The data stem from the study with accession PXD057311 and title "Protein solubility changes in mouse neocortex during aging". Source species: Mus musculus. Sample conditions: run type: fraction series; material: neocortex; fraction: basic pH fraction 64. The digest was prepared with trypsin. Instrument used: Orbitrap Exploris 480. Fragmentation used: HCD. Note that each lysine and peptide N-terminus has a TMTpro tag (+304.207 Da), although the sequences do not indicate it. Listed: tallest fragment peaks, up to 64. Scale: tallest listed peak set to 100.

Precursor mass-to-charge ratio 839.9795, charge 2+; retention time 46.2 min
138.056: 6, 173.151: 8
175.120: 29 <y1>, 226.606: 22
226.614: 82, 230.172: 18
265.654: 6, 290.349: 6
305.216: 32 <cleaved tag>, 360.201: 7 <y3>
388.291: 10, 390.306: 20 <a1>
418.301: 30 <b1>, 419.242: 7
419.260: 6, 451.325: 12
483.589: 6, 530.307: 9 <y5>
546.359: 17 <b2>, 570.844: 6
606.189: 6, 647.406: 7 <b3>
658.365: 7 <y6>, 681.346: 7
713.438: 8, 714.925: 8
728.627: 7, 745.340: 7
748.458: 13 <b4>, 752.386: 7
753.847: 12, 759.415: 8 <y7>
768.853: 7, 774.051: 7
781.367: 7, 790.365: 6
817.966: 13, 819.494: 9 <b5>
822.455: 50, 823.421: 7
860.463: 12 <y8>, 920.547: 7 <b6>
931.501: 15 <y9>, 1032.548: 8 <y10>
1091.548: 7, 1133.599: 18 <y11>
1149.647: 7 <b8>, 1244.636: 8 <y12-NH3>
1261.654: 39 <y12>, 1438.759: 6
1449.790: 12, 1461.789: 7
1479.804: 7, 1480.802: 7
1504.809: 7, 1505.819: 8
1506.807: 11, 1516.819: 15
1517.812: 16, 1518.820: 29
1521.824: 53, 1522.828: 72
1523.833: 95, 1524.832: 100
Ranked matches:
1) IQTTATTQAVQGR | very high
Modified residues: only the fixed ones; Elemental formula: C64[13C]7H124N20[15N]2O24; Precursor error: +6.6 ppm; Cleavages seen: 10 of 12; From protein: Neurobeachin (Nbea, Q9EPN1); Residues whose order the peaks leave open: A9-V10, Q11-G12